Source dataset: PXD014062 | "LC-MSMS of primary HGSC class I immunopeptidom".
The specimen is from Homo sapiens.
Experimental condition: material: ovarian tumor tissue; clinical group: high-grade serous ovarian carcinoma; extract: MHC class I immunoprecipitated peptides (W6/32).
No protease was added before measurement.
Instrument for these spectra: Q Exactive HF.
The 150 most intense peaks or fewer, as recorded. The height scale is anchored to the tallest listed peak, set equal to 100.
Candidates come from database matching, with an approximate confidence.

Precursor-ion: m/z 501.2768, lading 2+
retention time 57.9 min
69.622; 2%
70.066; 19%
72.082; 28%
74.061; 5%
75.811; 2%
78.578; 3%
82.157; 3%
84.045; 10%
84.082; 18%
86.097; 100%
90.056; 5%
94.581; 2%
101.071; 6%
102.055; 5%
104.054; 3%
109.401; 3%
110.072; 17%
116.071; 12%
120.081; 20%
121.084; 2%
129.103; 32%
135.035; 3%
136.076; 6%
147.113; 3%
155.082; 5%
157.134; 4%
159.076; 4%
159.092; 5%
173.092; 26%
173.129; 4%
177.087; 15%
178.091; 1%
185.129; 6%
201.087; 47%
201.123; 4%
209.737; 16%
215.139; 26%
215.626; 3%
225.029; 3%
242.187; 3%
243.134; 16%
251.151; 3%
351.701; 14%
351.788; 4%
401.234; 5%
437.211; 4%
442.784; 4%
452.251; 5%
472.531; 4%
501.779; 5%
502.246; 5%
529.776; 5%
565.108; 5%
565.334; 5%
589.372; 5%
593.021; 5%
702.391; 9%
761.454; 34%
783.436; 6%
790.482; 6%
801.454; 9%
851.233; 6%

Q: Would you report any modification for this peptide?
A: No modifications to list.

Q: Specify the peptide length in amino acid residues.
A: Number of residues: 9.

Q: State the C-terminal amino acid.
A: Alanine, A.

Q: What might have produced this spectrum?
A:
1) AEVHLKFSA (99%)

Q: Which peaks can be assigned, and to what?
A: 72.082 (V immonium), 84.045 (E-18 immonium), 84.082 (K-17 immonium), 86.097 (L/I immonium), 90.056 (y1), 102.055 (E immonium), 110.072 (H immonium), 120.081 (F immonium), 121.084 (F immonium isotope), 159.076 (y2-18), 173.092 (a2), 177.087 (y2), 178.091 (y2 isotope), 201.087 (b2), 242.187 (int LK), 251.151 (int HL), 351.701 (y6^2+), 401.234 (y7^2+), 437.211 (b4), 452.251 (y4), 565.334 (y5), 702.391 (y6), 801.454 (y7)